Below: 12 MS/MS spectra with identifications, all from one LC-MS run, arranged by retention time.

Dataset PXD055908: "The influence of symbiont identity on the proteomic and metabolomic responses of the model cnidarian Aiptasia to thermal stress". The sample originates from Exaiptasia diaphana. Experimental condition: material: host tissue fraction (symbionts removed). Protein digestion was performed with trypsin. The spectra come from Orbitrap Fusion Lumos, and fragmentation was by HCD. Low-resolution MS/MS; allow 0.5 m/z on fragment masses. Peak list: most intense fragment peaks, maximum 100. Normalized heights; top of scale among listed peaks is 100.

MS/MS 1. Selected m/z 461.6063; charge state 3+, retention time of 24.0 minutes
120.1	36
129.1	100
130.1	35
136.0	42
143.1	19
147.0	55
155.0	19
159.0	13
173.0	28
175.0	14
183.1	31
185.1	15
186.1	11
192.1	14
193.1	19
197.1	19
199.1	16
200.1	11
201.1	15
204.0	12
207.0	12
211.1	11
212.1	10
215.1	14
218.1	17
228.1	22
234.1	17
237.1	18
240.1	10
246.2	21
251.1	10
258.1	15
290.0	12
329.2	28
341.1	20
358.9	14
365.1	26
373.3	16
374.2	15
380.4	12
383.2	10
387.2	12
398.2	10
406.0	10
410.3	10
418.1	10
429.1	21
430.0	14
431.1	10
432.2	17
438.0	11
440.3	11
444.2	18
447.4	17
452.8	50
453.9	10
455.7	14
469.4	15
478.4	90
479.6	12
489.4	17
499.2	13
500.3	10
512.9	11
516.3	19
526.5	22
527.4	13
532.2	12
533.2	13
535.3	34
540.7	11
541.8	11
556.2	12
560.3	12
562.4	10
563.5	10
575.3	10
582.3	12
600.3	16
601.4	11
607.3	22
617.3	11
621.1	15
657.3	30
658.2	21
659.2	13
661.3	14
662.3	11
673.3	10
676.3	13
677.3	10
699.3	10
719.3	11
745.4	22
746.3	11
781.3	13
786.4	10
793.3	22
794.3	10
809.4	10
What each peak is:
* 147.0 = y1 +K
* 489.4 = y4 +DVK
* 617.3 = y5 +Q
* 745.4 = y6 +K
* 373.3 = y6²⁺
* 478.4 = y8²⁺ +PI
* 535.3 = y9²⁺ +N
* 201.1 = b2 +EA
* 129.1 = y1-H2O
* 183.1 = b2-H2O
* 746.3 = y6 M+1
Ranked matches:
1. EALNPIKQDVKK [99%]
Modified residues: none | Explained intensity: 23% | Protein's organism: Exaiptasia diaphana | Neutral mass: 1381.797 Da

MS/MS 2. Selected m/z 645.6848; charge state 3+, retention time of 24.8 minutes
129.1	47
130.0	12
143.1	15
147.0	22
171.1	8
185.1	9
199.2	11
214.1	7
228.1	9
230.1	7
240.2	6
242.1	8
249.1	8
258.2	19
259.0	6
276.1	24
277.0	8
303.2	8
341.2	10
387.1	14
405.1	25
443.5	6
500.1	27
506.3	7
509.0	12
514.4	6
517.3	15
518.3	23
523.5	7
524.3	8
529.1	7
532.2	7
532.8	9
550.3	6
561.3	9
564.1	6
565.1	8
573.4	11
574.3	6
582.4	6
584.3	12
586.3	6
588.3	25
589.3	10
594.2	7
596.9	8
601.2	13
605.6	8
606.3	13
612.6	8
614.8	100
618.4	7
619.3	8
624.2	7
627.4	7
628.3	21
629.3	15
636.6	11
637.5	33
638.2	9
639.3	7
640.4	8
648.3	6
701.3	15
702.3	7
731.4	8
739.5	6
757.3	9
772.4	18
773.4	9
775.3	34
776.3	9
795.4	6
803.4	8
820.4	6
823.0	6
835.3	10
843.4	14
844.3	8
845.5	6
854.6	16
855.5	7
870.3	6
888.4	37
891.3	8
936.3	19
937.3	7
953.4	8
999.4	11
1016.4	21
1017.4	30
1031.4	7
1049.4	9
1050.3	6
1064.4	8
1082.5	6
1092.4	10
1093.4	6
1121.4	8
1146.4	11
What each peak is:
* 147.0 = y1 +K
* 303.2 = y2 +R
* 517.3 = y4 +VD
* 588.3 = y5 +A
* 701.3 = y6 +L
* 772.4 = y7 +A
* 843.4 = y8 +A
* 1031.4 = y10 +ST
* 640.4 = y12²⁺ +TM(ox)
* 854.6 = y16²⁺
* 228.1 = b2 +VK
* 757.3 = b7
* 1092.4 = b10 +M(ox)ST
* 582.4 = b11²⁺ +A
* 129.1 = y1-H2O
* 638.2 = b6-H2O
* 573.4 = b11-H2O²⁺
* 628.3 = a6
* 589.3 = y5 M+1
* 702.3 = y6 M+1
* 773.4 = y7 M+1
* 844.3 = y8 M+1
* 1093.4 = b10 M+1
Ranked matches:
1. VKTQAQTM(ox)STAALAVDRK [99%]
Modified residues: oxidation on M8 | Explained intensity: 25% | Protein's organism: Exaiptasia diaphana | Neutral mass: 1934.033 Da

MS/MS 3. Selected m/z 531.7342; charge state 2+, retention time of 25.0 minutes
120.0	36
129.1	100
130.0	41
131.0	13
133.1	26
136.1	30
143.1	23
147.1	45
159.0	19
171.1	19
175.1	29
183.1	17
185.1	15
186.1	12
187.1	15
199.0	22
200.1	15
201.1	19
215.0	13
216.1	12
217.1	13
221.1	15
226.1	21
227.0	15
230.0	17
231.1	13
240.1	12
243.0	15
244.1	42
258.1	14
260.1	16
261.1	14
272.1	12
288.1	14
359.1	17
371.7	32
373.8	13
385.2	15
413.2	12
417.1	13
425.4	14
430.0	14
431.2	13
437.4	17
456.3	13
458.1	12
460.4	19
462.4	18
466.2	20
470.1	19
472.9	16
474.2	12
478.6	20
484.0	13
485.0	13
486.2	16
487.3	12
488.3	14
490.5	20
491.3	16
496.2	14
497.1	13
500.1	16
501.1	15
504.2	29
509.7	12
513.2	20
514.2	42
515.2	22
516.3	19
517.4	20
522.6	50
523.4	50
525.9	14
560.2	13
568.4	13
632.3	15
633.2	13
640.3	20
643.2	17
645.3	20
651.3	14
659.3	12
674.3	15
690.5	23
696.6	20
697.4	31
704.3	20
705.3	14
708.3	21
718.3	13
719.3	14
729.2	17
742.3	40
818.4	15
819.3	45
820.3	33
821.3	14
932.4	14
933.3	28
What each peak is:
* 147.1 = y1 +K
* 260.1 = y2 +I
* 504.2 = y4 +DE
* 704.3 = y6 +AE
* 819.3 = y7 +D
* 244.1 = b2 +DQ
* 359.1 = b3 +D
* 430.0 = b4 +A
* 674.3 = b6 +ED
* 129.1 = y1-H2O
* 226.1 = b2-H2O
* 522.6 = prec-H2O²⁺
Ranked matches:
1. DQDAEDEIK [99%]
Modified residues: none | Explained intensity: 21% | Protein's organism: Exaiptasia diaphana | Neutral mass: 1061.454 Da

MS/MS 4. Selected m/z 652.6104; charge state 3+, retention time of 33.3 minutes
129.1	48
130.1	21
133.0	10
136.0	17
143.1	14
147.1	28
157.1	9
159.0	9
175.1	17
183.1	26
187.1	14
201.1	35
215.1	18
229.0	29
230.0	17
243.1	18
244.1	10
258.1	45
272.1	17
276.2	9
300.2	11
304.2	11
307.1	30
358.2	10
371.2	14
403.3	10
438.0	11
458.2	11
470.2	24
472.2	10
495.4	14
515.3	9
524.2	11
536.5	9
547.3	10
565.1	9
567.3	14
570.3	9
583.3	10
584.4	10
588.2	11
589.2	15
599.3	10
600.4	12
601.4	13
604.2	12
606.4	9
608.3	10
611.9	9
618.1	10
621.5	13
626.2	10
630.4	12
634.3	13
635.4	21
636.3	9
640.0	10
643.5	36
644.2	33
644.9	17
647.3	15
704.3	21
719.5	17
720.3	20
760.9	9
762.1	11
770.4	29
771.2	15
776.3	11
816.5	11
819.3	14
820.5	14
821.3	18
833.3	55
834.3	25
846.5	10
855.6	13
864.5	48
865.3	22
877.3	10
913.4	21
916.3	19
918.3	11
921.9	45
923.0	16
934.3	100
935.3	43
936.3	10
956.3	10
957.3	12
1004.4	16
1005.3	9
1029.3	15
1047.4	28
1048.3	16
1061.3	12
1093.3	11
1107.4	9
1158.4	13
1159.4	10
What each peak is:
* 147.1 = y1 +K
* 307.1 = y2 +C(cam)
* 470.2 = y3 +Y
* 583.3 = y4 +I
* 956.3 = y7 +EDE
* 1093.3 = y8 +H
* 547.3 = y8²⁺
* 604.2 = y9²⁺ +N
* 640.0 = y10²⁺ +A
* 770.4 = y12²⁺ +TC(cam)
* 864.5 = y14²⁺ +ST
* 921.9 = y15²⁺ +D
* 229.0 = b2 +LD
* 129.1 = y1-H2O
* 201.1 = a2
* 136.0 = immonium Y
Ranked matches:
1. LDSTTC(cam)ANHEDEIYC(cam)K [99%]
Modified residues: carbamidomethylation on C6 and carbamidomethylation on C15 | Explained intensity: 23% | Protein's organism: Exaiptasia diaphana | Neutral mass: 1954.809 Da

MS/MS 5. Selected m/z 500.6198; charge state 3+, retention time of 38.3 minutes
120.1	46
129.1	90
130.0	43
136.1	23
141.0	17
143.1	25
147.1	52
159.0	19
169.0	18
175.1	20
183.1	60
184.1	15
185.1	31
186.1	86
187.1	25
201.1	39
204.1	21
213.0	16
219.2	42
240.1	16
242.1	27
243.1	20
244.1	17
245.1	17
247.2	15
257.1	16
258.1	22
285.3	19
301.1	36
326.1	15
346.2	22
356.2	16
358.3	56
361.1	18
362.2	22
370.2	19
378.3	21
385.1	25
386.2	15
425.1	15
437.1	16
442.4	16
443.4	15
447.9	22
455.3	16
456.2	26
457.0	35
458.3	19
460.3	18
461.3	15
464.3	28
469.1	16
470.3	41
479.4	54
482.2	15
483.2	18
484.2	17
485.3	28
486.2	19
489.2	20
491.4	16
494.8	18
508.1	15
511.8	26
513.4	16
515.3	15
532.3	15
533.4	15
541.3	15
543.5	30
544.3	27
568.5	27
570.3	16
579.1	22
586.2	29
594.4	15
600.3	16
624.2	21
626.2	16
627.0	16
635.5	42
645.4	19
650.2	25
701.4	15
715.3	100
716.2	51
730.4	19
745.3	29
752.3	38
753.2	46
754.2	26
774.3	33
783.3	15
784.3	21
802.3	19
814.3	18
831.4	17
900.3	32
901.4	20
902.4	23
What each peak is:
* 147.1 = y1 +K
* 361.1 = y3 +TL
* 460.3 = y4 +V
* 831.4 = y7 +DQQ
* 902.4 = y8 +A
* 370.2 = b3 +LKQ
* 485.3 = b4 +D
* 784.3 = b7 +IAD
* 457.0 = b8²⁺ +Q
* 129.1 = y1-H2O
Ranked matches:
1. LKQDIADQQVTLK [99%]
Modified residues: none | Explained intensity: 12% | Neutral mass: 1498.838 Da

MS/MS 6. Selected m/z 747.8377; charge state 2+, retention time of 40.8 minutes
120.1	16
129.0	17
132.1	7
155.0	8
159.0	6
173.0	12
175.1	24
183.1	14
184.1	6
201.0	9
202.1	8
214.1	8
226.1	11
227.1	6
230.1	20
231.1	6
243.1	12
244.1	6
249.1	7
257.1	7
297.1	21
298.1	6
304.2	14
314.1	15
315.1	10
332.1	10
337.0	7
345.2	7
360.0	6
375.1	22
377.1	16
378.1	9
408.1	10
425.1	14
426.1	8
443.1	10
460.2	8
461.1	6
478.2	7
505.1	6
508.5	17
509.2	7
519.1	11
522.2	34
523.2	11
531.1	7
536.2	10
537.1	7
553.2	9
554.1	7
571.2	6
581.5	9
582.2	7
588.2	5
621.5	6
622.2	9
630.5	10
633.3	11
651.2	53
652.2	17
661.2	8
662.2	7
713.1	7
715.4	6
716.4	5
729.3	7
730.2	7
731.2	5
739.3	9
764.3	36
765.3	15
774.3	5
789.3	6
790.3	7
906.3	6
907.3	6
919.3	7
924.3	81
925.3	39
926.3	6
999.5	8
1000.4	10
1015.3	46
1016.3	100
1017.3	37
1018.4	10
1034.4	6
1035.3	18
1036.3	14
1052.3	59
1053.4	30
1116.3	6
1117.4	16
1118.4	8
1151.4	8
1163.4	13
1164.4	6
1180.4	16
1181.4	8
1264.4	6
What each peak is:
* 175.1 = y1 +R
* 304.2 = y2 +E
* 375.1 = y3 +A
* 522.2 = y4 +F
* 651.2 = y5 +E
* 764.3 = y6 +I
* 924.3 = y7 +C(cam)
* 1052.3 = y8 +Q
* 1180.4 = y9 +Q
* 201.0 = b2 +EA
* 315.1 = b3 +N
* 443.1 = b4 +Q
* 571.2 = b5 +Q
* 731.2 = b6 +C(cam)
* 505.1 = y4-NH3
* 633.3 = y5-H2O
* 906.3 = y7-H2O
* 907.3 = y7-NH3
* 1034.4 = y8-H2O
* 1035.3 = y8-NH3
* 297.1 = b3-H2O
* 425.1 = b4-H2O
* 553.2 = b5-H2O
* 713.1 = b6-H2O
* 173.0 = a2
* 120.1 = immonium F
* 523.2 = y4 M+1
* 652.2 = y5 M+1
* 765.3 = y6 M+1
* 925.3 = y7 M+1
* 1036.3 = y8-NH3 M+1
* 1053.4 = y8 M+1
* 1181.4 = y9 M+1
Ranked matches:
1. EANQQC(cam)IEFAER [99%]
Modified residues: carbamidomethylation on C6 | Explained intensity: 47% | Neutral mass: 1493.661 Da

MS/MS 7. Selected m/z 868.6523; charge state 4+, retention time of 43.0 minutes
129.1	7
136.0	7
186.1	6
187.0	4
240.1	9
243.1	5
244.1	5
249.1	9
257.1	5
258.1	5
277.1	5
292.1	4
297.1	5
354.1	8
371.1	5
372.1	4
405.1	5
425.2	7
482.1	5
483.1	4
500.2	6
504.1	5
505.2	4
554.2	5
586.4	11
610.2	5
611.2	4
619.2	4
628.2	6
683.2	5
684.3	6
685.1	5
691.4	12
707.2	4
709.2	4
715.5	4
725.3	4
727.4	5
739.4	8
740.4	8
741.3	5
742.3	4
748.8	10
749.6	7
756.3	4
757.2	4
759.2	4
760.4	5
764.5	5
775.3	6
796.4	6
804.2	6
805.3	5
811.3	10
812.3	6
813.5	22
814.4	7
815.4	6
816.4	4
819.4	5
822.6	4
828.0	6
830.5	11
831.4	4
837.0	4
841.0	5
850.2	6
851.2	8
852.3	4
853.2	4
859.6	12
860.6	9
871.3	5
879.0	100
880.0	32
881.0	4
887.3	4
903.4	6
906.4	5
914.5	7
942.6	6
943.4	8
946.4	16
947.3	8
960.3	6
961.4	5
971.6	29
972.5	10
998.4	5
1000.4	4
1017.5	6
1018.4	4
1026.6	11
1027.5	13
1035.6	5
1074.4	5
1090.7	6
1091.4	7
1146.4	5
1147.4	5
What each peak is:
* 946.4 = y8
* 830.5 = y14²⁺
* 879.0 = y15²⁺ +P
* 971.6 = y18²⁺ +GGA
* 277.1 = b2 +LY
* 405.1 = b3 +Q
* 775.3 = b8
* 903.4 = b9 +Q
* 960.3 = b10 +G
* 1017.5 = b11 +G
* 1146.4 = b12 +E
* 1026.6 = y19-H2O²⁺
* 851.2 = y24-H2O³⁺
* 249.1 = a2
* 943.4 = b10-NH3 or y17²⁺
* 136.0 = immonium Y
* 947.3 = y8 M+1
* 1018.4 = b11 M+1
Ranked matches:
1. LYQGAGGQQGGEQQQGGAPPTEEEKPTEDKDEL [99%]
Modified residues: none | Explained intensity: 33% | Protein's organism: Exaiptasia diaphana | Neutral mass: 3470.580 Da

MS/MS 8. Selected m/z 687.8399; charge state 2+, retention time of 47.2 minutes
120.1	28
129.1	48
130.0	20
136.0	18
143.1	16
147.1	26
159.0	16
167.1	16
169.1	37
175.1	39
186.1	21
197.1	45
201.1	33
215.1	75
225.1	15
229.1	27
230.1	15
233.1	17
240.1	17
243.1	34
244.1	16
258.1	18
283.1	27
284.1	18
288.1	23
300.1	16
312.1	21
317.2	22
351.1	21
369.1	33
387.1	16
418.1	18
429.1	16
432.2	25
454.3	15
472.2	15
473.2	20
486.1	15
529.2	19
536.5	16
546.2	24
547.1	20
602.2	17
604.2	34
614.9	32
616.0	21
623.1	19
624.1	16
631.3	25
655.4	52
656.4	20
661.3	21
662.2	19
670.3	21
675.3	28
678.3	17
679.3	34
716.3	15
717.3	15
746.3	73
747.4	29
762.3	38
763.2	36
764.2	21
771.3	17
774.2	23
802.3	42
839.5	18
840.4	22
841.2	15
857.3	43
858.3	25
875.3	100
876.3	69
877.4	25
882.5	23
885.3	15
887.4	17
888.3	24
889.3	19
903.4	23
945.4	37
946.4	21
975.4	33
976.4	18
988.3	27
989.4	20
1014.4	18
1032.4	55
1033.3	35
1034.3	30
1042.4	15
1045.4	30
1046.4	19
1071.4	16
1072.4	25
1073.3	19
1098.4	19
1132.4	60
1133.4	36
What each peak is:
* 147.1 = y1 +K
* 317.2 = y3 +GL
* 432.2 = y4 +D
* 546.2 = y5 +N
* 675.3 = y6 +E
* 746.3 = y7 +A
* 875.3 = y8 +E
* 988.3 = y9 +L
* 1045.4 = y10 +G
* 1132.4 = y11 +S
* 243.1 = b2 +EL
* 387.1 = b4 +SG
* 129.1 = y1-H2O
* 300.1 = y3-NH3
* 529.2 = y5-NH3
* 225.1 = b2-H2O
* 312.1 = b3-H2O
* 369.1 = b4-H2O
* 1098.4 = b11-NH3
* 215.1 = a2
* 472.2 = a5
* 747.4 = y7 M+1
* 876.3 = y8 M+1
* 989.4 = y9 M+1
* 1046.4 = y10 M+1
* 1133.4 = y11 M+1
Ranked matches:
1. ELSGLEAENDGLK [99%]
Modified residues: none | Explained intensity: 34% | Neutral mass: 1373.665 Da

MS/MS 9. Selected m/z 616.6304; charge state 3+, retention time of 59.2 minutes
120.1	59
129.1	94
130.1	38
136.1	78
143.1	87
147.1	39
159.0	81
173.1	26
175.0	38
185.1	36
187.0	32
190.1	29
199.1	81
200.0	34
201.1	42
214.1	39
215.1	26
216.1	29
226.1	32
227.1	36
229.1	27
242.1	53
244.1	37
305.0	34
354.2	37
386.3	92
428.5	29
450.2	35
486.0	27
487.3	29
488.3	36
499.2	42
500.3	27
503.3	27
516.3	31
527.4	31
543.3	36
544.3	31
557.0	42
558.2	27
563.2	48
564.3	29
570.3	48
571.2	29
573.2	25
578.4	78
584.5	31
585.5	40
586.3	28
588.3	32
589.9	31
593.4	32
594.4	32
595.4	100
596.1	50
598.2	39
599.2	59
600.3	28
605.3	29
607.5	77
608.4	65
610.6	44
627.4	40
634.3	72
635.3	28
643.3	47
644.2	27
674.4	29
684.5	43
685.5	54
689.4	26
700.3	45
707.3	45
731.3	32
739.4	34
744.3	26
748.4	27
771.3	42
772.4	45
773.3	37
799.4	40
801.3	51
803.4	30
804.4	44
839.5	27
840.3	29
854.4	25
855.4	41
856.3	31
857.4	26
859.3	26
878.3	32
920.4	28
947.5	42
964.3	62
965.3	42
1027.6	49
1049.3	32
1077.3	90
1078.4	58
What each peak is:
* 175.0 = y1 +R
* 450.2 = y4 +GM(ox)A
* 563.2 = y5 +L
* 634.3 = y6 +A
* 771.3 = y7 +H
* 229.1 = b2 +DI
* 744.3 = b6
* 801.3 = b7 +G
* 643.3 = b11²⁺
* 700.3 = b12²⁺ +L
* 486.0 = b13³⁺ +G
* 201.1 = a2
* 610.6 = prec-H2O³⁺
* 136.1 = immonium Y
* 635.3 = y6 M+1
Ranked matches:
1. DIRDDEGYLHALGM(ox)AR [99%]
Modified residues: oxidation on M14 | Explained intensity: 16% | Protein's organism: Exaiptasia diaphana | Neutral mass: 1846.869 Da

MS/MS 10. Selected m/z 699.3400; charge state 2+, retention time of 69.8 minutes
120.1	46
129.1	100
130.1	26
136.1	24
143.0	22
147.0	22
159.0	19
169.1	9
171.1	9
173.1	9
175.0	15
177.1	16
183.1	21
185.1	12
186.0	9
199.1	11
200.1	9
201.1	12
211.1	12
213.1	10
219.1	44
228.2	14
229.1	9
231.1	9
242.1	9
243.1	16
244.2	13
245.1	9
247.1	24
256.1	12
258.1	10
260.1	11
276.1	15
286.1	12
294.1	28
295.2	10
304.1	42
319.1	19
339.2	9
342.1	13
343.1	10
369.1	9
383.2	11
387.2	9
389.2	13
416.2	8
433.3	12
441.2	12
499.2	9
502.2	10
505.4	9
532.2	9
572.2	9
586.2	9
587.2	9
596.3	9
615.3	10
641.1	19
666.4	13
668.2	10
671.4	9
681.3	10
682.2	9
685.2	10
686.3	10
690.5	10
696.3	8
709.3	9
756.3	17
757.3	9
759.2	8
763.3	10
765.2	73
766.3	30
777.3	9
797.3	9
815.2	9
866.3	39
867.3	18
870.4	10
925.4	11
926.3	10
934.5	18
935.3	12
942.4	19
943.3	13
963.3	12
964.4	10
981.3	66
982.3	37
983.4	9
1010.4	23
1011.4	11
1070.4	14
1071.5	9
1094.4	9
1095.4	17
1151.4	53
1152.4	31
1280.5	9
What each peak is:
* 175.0 = y1 +R
* 319.1 = y3 +SG
* 668.2 = y6 +SFD
* 765.2 = y7 +P
* 383.2 = y7²⁺
* 866.3 = y8 +T
* 981.3 = y9 +D
* 1094.4 = y10 +I
* 1151.4 = y11 +G
* 247.1 = b2 +VF
* 304.1 = b3 +G
* 532.2 = b5 +ID
* 963.3 = y9-H2O
* 1280.5 = y12-H2O
* 286.1 = b3-H2O
* 615.3 = b6-H2O
* 219.1 = a2
* 276.1 = a3
* 389.2 = a4
* 690.5 = prec-H2O²⁺
* 120.1 = immonium F
* 766.3 = y7 M+1
* 867.3 = y8 M+1
* 982.3 = y9 M+1
* 1152.4 = y11 M+1
Ranked matches:
1. VFGIDTPSFDSGR [99%]
Modified residues: none | Explained intensity: 40% | Protein's organism: Exaiptasia diaphana | Neutral mass: 1396.665 Da

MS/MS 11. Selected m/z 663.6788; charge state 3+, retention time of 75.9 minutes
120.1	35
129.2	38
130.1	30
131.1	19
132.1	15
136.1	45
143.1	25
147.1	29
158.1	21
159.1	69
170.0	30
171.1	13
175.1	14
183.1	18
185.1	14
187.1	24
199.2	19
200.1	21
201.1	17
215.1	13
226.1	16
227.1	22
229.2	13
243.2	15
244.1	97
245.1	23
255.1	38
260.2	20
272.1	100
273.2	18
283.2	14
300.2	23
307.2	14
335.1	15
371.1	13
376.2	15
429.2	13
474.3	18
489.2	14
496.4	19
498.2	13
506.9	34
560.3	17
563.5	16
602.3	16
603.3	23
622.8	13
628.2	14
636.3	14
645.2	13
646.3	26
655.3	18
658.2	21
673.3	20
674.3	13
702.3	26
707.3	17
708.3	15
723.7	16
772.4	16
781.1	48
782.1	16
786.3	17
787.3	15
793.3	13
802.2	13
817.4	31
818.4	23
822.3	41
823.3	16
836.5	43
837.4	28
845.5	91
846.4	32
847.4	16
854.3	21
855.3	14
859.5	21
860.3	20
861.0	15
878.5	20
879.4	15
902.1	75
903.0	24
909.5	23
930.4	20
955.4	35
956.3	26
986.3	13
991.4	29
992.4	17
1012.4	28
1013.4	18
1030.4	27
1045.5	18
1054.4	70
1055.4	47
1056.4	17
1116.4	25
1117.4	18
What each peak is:
* 147.1 = y1 +K
* 260.2 = y2 +L
* 474.3 = y4 +TL
* 603.3 = y5 +E
* 702.3 = y6 +V
* 817.4 = y7 +D
* 930.4 = y8 +L
* 1045.5 = y9 +D
* 622.8 = y11²⁺ +KA
* 781.1 = y14²⁺ +NSD
* 845.5 = y15²⁺ +E
* 902.1 = y16²⁺ +L
* 300.2 = b2 +WL
* 429.2 = b3 +E
* 129.2 = y1-H2O
* 272.1 = a2
* 159.1 = immonium W
Ranked matches:
1. WLENSDKADLDVETLLK [99%]
Modified residues: none | Explained intensity: 26% | Protein's organism: Exaiptasia diaphana | Neutral mass: 1988.015 Da

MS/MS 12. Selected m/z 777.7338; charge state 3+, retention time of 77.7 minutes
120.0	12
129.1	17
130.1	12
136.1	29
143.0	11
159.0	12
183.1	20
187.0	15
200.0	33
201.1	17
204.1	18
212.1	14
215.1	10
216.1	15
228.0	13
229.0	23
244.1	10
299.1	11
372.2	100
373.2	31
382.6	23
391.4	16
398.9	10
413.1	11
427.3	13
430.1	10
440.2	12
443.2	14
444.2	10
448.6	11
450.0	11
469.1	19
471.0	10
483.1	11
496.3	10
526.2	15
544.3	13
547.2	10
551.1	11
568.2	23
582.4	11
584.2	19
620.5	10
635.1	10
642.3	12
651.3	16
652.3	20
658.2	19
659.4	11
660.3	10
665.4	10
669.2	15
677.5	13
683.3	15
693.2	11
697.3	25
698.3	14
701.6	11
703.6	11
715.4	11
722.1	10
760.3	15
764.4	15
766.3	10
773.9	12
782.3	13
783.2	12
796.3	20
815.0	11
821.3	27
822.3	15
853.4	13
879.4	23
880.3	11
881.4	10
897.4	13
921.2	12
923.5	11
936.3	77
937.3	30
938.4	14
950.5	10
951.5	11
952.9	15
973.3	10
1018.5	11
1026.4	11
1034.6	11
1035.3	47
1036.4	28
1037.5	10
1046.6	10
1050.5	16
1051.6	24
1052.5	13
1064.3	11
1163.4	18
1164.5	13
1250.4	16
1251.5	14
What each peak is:
* 204.1 = y2 +GK
* 372.2 = y4 +PA
* 443.2 = y5 +A
* 544.3 = y6 +T
* 658.2 = y7 +N
* 821.3 = y8 +Y
* 936.3 = y9 +D
* 1035.3 = y10 +V
* 1163.4 = y11 +Q
* 582.4 = y11²⁺
* 1250.4 = y12 +S
* 229.0 = b2 +ID
* 440.2 = b4 +PN
* 584.2 = b6 +SG
* 697.3 = b7 +L
* 796.3 = b8 +V
* 897.4 = b9 +T
* 526.2 = y6-H2O
* 879.4 = b9-H2O
* 136.1 = immonium Y
* 373.2 = y4 M+1
* 822.3 = y8 M+1
* 880.3 = b9-H2O M+1
* 937.3 = y9 M+1
* 1036.4 = y10 M+1
* 1164.5 = y11 M+1
* 1251.5 = y12 M+1
Ranked matches:
1. IDPNSGLVTLASQVDYNTAPAGK [99%]
Modified residues: none | Explained intensity: 42% | Protein's organism: Exaiptasia diaphana | Neutral mass: 2330.180 Da